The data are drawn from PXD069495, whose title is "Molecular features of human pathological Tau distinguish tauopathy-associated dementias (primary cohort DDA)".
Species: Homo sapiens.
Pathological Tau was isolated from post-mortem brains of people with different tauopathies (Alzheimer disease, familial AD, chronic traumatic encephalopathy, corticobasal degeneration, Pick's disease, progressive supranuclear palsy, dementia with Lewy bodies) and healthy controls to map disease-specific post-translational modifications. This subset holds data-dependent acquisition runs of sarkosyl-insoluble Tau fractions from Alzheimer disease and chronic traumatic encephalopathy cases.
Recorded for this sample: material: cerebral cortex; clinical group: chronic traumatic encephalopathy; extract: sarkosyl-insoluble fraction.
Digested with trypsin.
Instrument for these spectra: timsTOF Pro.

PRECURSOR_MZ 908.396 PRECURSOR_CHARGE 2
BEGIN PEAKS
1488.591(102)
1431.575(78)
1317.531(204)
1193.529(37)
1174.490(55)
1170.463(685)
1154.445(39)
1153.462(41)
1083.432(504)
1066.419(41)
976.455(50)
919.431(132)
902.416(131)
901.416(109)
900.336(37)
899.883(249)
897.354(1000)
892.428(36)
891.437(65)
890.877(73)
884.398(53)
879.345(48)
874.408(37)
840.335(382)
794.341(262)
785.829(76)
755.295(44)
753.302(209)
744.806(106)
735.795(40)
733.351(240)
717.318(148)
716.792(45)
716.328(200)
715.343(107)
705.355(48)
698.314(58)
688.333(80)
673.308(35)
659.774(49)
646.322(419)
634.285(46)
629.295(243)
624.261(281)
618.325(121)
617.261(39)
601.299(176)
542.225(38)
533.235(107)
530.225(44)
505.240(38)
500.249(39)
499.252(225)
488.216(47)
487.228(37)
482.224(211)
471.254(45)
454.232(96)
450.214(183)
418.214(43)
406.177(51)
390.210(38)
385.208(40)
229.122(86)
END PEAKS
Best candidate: LDVGNFSWGSEC(pam)C(pam)TR
Match confidence: 0.99
Modified residues: propionamide on C12 and propionamide on C13
Theoretical neutral mass: 1814.7716 Da
Intensity explained: 81%
Bonds covered: 11 of 14
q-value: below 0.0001
Source protein: Small ribosomal subunit protein eS8 (RPS8, P62241)
Organism: Homo sapiens
Assigned peaks:
229.12 → b2
385.21 → b4
450.21 → y3
471.25 → a5
482.22 → b5-NH3
499.25 → b5
542.23 → y8(2+)
618.33 → a6
624.26 → y4
629.30 → b6-NH3
646.32 → b6
705.36 → a7
715.34 → b7-H2O
716.33 → b7-NH3
733.35 → b7
735.80 → y12-H2O(2+)
744.81 → y12(2+)
753.30 → y5
785.83 → y13-NH3(2+)
794.34 → y13(2+)
840.34 → y6
879.35 → y7-H2O
891.44 → a8
897.35 → y7
899.88 → prec-NH3(2+)
901.42 → b8-H2O
902.42 → b8-NH3
919.43 → b8
976.46 → b9
1066.42 → y8-NH3
1083.43 → y8
1170.46 → y9
1317.53 → y10
1431.58 → y11
1488.59 → y12